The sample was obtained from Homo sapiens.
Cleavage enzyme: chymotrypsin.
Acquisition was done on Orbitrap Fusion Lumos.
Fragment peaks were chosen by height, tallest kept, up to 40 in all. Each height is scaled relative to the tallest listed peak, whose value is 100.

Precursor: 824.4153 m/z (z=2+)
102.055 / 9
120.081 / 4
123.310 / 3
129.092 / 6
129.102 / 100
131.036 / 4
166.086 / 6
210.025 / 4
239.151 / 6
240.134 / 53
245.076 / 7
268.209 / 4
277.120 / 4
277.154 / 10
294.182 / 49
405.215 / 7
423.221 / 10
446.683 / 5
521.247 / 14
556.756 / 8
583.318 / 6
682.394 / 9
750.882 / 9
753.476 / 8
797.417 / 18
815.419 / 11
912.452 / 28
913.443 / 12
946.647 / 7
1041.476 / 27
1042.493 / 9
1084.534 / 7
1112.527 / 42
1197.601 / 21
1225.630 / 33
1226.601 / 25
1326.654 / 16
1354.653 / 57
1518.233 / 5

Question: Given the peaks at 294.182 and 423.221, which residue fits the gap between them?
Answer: Taking the difference yields 129.039, in agreement with glutamate (E), residue mass 129.043.

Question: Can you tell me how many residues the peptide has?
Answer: Length: 14 residues.

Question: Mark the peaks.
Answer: y_1 +F at 166.086, y_2 +K at 294.182, y_3 +E at 423.221, b_5 at 583.318, b_6 +V at 682.394, b_7 +D at 797.417, b_8 +D at 912.452, b_9 +E at 1041.476, b_9^2 at 521.247, b_10 +A at 1112.527, b_10^2 at 556.756, b_11 +L at 1225.630, b_12 +E at 1354.653, y_2-NH3 at 277.154, y_3-H2O at 405.215, b_2-NH3 at 239.151, a_10 at 1084.534, a_12 at 1326.654, p-H2O^2 at 815.419, int DE at 245.076, immonium E at 102.055, immonium F at 120.081

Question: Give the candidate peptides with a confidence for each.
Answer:
1. VRTPEVDDEALEKF (0.99)

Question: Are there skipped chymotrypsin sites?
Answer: It contains 1, located after L11.

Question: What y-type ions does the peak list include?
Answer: y1, y2 and y3.

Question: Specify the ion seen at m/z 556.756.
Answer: The ion b_10^2 accounts for m/z 556.756: the first 10 residues (VRTPEVDDEA), charge 2+.

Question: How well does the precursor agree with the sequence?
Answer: The computed m/z is 824.4149; the error is therefore +0.5 ppm.